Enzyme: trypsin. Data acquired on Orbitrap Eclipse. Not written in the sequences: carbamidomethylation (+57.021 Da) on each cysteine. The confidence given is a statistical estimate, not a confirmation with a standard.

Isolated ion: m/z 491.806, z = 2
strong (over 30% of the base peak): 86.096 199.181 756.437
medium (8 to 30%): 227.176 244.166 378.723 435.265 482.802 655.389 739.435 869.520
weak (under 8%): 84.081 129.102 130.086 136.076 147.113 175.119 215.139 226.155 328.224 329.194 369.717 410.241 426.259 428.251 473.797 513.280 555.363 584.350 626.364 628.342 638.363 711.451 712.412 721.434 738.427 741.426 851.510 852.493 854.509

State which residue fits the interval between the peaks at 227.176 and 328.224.
A residue mass of 101.048, that of threonine (T), matches the observed gap of 101.048.

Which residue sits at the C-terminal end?
Lysine, K.

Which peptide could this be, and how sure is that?
1. LLTARPSPK - 99%

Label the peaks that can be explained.
y1 147.113
y2 244.166
y4 428.251
y5 584.350
y6 655.389
y7 756.437
y7 2+ 378.723
y8 869.520
y8 2+ 435.265
b2 227.176
b3 328.224
b5 555.363
y1-H2O 129.102
y1-NH3 130.086
y2-H2O 226.155
y4-H2O 410.241
y6-NH3 638.363
y7-H2O 738.427
y7-H2O 2+ 369.717
y8-H2O 851.510
y8-NH3 852.493
y8-H2O 2+ 426.259
b7-H2O 721.434
a2 199.181
prec-H2O 2+ 482.802
int. LT 215.139
int. TAR 329.194
immonium K-NH3 84.081
immonium L/I 86.096

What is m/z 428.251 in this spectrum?
The annotation at m/z 428.251 is y4, which stands for the last 4 residues (PSPK), charge 1+.